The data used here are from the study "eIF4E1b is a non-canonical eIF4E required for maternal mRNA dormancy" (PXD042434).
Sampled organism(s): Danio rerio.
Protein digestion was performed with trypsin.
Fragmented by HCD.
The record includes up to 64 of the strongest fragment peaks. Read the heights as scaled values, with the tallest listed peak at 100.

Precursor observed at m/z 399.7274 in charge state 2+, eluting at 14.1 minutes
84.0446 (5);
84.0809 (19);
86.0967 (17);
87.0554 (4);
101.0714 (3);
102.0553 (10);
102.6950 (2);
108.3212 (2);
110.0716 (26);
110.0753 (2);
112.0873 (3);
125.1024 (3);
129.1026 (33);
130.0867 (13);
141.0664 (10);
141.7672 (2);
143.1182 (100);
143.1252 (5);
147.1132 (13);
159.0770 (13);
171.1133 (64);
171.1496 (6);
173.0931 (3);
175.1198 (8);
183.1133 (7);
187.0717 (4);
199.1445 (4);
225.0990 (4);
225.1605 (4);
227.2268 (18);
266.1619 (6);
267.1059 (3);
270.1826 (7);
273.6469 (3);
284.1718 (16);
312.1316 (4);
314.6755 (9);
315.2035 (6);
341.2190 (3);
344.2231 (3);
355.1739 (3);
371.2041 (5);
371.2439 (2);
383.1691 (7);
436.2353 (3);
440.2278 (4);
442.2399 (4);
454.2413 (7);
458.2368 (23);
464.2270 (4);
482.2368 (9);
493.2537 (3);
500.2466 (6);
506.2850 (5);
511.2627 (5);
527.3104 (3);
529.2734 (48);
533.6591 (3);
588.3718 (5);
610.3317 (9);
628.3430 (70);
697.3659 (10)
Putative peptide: AVVASSHK
Confidence: secure, 99%
Intensity explained: 74%
Peptide ends: one end was not made by the enzyme
Order not shown by the fragments: A1-V2
Peak labels:
84.0809: Imm-K-NH3
110.0716: Imm-H
129.1026: y1-H2O
130.0867: y1-NH3
141.0664: int AS-H2O
143.1182: a2
147.1132: y1
159.0770: int AS
171.1133: b2
171.1496: int VV-CO
199.1445: int VV
225.0990: int SH
266.1619: y2-H2O
270.1826: b3
284.1718: y2
312.1316: int SSH
314.6755: y6²⁺
341.2190: b4
371.2041: y3
383.1691: int ASSH
440.2278: y4-H2O
458.2368: y4
511.2627: y5-H2O
529.2734: y5
610.3317: y6-H2O
628.3430: y6